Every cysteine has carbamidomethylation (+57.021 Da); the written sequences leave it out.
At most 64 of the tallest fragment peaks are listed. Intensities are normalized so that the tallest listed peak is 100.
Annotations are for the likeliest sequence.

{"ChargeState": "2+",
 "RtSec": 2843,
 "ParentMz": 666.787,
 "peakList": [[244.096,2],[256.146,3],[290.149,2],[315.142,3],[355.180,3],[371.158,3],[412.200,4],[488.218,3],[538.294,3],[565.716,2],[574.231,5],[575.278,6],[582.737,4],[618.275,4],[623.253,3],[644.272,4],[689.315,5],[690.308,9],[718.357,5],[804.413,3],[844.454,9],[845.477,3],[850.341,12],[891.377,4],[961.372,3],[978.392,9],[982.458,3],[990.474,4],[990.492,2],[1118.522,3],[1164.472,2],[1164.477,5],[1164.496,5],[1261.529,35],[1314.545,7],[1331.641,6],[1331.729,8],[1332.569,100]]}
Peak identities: 290.15 y2; 575.28 y5; 690.31 y6; 850.34 y7; 978.39 y8; 1164.47 y9; 582.74 y9++; 1261.53 y10; 355.18 b3; 961.37 y8-NH3; 574.23 y9-NH3++; 1332.57 p; 412.20 int(PWQ)
Sequence: APWQCDGIDDR (secure)
Modified residues: only the fixed ones; Elemental formula: C55H81N17O20S; Backbone bonds with an ion: 7 of 10; Observed mass: 1331.559 Da

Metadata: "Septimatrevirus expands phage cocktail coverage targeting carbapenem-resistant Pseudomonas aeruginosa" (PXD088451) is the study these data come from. Septimatrevirus and Pbunavirus phages were isolated and characterized for host range against carbapenem-resistant Pseudomonas aeruginosa, cytotoxicity and cocktail stability. Proteomics was used to characterize a purified phage preparation (virion proteins); a single run is deposited. Cleaved with trypsin. Instrument: timsTOF HT.